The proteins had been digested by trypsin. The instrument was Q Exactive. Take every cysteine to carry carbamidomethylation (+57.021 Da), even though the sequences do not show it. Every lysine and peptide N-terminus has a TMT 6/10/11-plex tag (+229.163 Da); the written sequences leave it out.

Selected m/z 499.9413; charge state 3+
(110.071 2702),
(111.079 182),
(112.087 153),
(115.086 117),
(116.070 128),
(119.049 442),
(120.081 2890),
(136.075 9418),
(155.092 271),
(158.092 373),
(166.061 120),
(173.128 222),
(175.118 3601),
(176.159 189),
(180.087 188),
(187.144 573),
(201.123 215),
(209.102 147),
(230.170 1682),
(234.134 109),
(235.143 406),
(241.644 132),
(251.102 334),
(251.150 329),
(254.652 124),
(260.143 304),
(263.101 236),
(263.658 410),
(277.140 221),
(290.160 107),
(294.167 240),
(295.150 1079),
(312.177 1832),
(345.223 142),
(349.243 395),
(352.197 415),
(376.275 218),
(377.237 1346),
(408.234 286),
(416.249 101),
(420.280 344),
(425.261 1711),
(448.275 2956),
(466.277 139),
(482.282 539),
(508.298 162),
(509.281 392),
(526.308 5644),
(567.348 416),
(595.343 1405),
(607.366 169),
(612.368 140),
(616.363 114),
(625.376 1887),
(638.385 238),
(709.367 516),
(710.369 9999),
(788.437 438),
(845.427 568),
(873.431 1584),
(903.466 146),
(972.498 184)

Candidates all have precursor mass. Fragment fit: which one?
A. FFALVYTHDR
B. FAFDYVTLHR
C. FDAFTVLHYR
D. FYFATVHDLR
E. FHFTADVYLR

The answer is B. Ion matches (b and y): 4 for A, 14 for B, 4 for C, 2 for D and 2 for E.

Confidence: 99%
Annotation: 175.118 (y_1), 312.177 (y_2), 425.261 (y_3), 526.308 (y_4), 263.658 (y_4++), 625.376 (y_5), 788.437 (y_6), 903.466 (y_7), 377.237 (b_1), 448.275 (b_2), 595.343 (b_3), 710.369 (b_4), 873.431 (b_5), 972.498 (b_6), 158.092 (y_1-NH3), 294.167 (y_2-H2O), 295.150 (y_2-NH3), 408.234 (y_3-NH3), 508.298 (y_4-H2O), 509.281 (y_4-NH3), 254.652 (y_4-H2O++), 607.366 (y_5-H2O), 349.243 (a_1), 420.280 (a_2), 567.348 (a_3), 173.128 (internal VT-CO), 201.123 (internal VT), 251.150 (internal LH), 263.101 (internal FD), 352.197 (internal TLH), 110.071 (H immonium), 112.087 (R-NH3 immonium), 120.081 (F immonium), 136.075 (Y immonium), 230.170 (whole tag)